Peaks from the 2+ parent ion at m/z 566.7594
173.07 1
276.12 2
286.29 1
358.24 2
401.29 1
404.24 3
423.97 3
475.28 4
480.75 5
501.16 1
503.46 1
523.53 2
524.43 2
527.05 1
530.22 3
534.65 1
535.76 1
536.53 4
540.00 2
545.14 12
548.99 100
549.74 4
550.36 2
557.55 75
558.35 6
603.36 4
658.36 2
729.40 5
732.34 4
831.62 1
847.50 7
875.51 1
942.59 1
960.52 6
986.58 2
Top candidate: [Carbamyl]-ELDEQAQEK, probability 90%
PTMs: carbamylation on the N-terminus | Molecular formula: C45H73N13O21 | Theoretical neutral mass: 1131.5044 Da | Precursor mass error: -0.1 ppm | Share of listed intensity explained: 44% | Cleavages seen: 6 of 8 | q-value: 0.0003 | Source protein: ATP synthase subunit b (atpF, P37814) | Protein positions: 149-157 | Taxon: Bacillus subtilis | Order taken from the database: Q7-K9
Peak annotations:
173.07	b1
404.24	y3
475.28	y4
480.75	y8++
530.22	b4
557.55	p-H2O++
603.36	y5
658.36	b5
729.40	b6
732.34	y6
847.50	y7
960.52	y8

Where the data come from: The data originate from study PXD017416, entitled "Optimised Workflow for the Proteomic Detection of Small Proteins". The sample under study is from Bacillus subtilis subsp. subtilis str. 168. Sample conditions: strain: 168 trp+; material: cells; extract: Lys-C digest; method: LTQ Orbitrap Elite, CID. For these spectra the fragmentation method was CID. Fragment m/z values are accurate only to about 0.5.